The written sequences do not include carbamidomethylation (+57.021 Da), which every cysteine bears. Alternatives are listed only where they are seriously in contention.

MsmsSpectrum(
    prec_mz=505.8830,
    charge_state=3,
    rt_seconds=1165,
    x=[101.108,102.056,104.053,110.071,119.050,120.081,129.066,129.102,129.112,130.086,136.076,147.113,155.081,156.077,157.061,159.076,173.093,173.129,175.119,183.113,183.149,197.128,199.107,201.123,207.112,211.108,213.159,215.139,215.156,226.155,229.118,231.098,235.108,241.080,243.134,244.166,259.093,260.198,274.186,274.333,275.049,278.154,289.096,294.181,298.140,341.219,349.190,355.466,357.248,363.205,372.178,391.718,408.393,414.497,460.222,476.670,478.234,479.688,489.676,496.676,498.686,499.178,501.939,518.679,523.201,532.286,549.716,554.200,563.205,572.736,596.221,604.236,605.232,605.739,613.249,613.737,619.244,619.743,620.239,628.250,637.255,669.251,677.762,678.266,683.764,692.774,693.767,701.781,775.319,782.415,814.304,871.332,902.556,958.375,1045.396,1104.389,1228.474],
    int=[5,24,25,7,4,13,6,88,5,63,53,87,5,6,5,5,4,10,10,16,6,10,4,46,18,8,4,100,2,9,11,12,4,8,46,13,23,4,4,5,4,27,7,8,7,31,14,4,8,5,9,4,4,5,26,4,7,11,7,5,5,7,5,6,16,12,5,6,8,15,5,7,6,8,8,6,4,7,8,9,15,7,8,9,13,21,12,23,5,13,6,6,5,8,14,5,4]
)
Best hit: IEEVSSGPGCEAMK with a sodium ion in place of a proton (+21.982 Da); the site is not settled (90%)
From protein: Fibrinogen alpha chain (LOC106578169, A0A1S3N9Y0)
Position in protein: 385-398
Species: Salmo salar
Neutral mass: 1514.627 Da
Fragment ions: 101.108 -> imm K; 102.056 -> imm E; 104.053 -> imm M; 129.102 -> y1-H2O; 130.086 -> y1-NH3; 147.113 -> y1; 215.139 -> a2; 243.134 -> b2; 278.154 -> y2; 349.190 -> y3; 372.178 -> b3; 479.688 -> y9 2+; 523.201 -> y10 2+; 572.736 -> y11 2+; 628.250 -> y12-H2O 2+; 637.255 -> y12 2+; 692.774 -> y13-H2O 2+; 701.781 -> y13 2+; 814.304 -> y7; 871.332 -> y8; 958.375 -> y9; 1045.396 -> y10

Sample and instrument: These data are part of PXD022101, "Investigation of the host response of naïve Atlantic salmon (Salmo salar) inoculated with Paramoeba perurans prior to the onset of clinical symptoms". The material is from Salmo salar. Sample details: material: blood serum. Protease for the digest: trypsin. These are HCD spectra acquired on Q Exactive.